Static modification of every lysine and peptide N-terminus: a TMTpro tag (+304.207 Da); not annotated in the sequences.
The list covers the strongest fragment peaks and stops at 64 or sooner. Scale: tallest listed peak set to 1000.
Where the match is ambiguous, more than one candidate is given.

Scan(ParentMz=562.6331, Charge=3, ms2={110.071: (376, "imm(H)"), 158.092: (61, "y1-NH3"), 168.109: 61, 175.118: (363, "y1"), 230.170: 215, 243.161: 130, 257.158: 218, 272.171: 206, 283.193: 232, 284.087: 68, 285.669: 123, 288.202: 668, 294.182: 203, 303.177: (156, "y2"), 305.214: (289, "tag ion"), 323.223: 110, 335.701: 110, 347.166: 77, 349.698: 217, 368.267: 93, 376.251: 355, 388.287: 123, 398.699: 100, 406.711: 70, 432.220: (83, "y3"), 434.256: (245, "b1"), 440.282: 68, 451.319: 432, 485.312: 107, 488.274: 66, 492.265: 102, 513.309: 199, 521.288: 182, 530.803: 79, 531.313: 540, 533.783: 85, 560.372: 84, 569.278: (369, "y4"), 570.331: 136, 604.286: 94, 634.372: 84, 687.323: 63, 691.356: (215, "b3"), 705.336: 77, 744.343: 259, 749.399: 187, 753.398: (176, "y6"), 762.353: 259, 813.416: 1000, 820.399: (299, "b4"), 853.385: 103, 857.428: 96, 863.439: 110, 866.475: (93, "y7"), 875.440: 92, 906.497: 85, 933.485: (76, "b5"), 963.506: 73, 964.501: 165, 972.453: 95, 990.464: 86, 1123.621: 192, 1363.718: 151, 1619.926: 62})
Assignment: EQEELALHEQR
Assignment confidence: secure, 99%
Mods: only the fixed ones
Elemental formula: C65[13C]7H117N19[15N]2O25
Error: +4.1 ppm
Intensity explained: 24%
Bond coverage: 8 of 10
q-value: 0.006
Observed mass: 1684.877 Da
Order taken from the database: Q2-E3, A6-L7

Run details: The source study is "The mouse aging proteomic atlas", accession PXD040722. Sample: Mus musculus. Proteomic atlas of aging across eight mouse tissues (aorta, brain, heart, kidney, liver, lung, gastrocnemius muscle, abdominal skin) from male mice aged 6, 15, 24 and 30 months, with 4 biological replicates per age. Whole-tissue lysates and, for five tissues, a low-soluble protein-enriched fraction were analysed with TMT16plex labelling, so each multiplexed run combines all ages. Recorded for this sample: strain: C57BL/6J; genotype: wild type; mixed in run: ages 6, 15, 24 and 30 months. Digestion was done with trypsin. Instrument used: Orbitrap Fusion Lumos.